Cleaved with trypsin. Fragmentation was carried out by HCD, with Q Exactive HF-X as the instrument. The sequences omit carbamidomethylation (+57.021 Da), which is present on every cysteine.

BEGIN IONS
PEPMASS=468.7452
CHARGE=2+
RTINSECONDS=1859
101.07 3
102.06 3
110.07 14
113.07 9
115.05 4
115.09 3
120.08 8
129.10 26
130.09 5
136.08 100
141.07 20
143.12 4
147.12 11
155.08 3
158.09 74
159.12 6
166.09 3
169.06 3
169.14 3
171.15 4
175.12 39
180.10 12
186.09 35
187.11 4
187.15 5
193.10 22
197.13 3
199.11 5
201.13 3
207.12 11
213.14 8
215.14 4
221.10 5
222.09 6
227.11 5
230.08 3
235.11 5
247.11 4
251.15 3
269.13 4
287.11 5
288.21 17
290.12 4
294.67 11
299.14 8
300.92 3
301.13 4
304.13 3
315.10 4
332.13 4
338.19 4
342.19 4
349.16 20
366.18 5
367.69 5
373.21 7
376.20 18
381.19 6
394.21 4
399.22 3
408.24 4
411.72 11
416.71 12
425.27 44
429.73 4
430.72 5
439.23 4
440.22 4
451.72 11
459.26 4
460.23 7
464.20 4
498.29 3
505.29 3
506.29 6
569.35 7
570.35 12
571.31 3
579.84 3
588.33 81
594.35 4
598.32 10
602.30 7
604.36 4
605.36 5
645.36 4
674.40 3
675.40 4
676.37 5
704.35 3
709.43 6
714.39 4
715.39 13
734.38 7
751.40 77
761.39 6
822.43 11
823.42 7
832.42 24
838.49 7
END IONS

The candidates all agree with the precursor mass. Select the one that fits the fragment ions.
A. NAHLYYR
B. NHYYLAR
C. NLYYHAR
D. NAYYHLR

D fits best. Matches (b and y ions) = 7 for A, 3 for B, 3 for C and 11 for D.

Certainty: secure, 99%
Annotation: immonium H (110.07), immonium Y (136.08), a2 (158.09), b2-NH3 (169.06), y1 (175.12), b2 (186.09), AY-CO internal (207.12), AY internal (235.11), HL internal (251.15), y2 (288.21), y4(2+) (294.67), YH internal (301.13), b3-NH3 (332.13), b3 (349.16), y5-NH3(2+) (367.69), y5(2+) (376.20), y3-NH3 (408.24), y6(2+) (411.72), y3 (425.27), p-NH3(2+) (460.23), y4-NH3 (571.31), y4 (588.33), y5-NH3 (734.38), y5 (751.40), y6 (822.43)